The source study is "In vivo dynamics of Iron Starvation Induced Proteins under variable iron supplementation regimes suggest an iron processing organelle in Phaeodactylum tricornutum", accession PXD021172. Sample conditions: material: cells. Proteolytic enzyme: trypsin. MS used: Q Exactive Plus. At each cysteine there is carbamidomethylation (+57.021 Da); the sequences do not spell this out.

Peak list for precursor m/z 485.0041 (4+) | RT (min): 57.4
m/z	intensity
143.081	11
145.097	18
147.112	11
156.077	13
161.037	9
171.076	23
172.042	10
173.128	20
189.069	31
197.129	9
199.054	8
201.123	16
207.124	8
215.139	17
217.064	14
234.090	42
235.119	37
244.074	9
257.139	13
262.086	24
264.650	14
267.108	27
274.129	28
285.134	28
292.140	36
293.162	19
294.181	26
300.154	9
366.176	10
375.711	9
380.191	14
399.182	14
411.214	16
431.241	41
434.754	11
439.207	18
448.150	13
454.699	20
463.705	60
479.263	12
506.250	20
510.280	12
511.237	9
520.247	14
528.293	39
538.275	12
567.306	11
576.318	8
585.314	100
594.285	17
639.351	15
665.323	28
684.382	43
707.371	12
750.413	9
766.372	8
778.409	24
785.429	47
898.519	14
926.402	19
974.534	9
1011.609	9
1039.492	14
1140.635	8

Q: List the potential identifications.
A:
  CTADLVHEIITVGPHFK, 0.99

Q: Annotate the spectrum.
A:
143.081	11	unassigned
145.097	18	unassigned
147.112	11	y1
156.077	13	unassigned
161.037	9	unassigned
171.076	23	unassigned
172.042	10	unassigned
173.128	20	internal-TV-CO
189.069	31	unassigned
197.129	9	internal-IT-H2O
199.054	8	unassigned
201.123	16	internal-TV
207.124	8	internal-PH-CO
215.139	17	internal-IT
217.064	14	unassigned
234.090	42	a2
235.119	37	internal-PH
244.074	9	b2-H2O
257.139	13	internal-HF-CO
262.086	24	b2
264.650	14	y4++
267.108	27	internal-HE
274.129	28	unassigned
285.134	28	internal-HF
292.140	36	internal-GPH
293.162	19	y5++
294.181	26	y2
300.154	9	internal-ADL
366.176	10	internal-VHE
375.711	9	unassigned
380.191	14	internal-HEI
399.182	14	b7++
411.214	16	unassigned
431.241	41	y3
434.754	11	unassigned
439.207	18	internal-GPHF
448.150	13	b4
454.699	20	b8-H2O++
463.705	60	b8++
479.263	12	internal-LVHE
506.250	20	unassigned
510.280	12	y4-H2O
511.237	9	b9-H2O++
520.247	14	b9++
528.293	39	y4
538.275	12	unassigned
567.306	11	unassigned
576.318	8	unassigned
585.314	100	y5
594.285	17	unassigned
639.351	15	y11++
665.323	28	unassigned
684.382	43	y6
707.371	12	unassigned
750.413	9	unassigned
766.372	8	unassigned
778.409	24	unassigned
785.429	47	y7
898.519	14	y8
926.402	19	b8
974.534	9	unassigned
1011.609	9	y9
1039.492	14	b9
1140.635	8	y10

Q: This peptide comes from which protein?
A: 60S ribosomal protein L7 (PTTT1_LOCUS23247, A0A8J9T5X0), residues 175 to 191.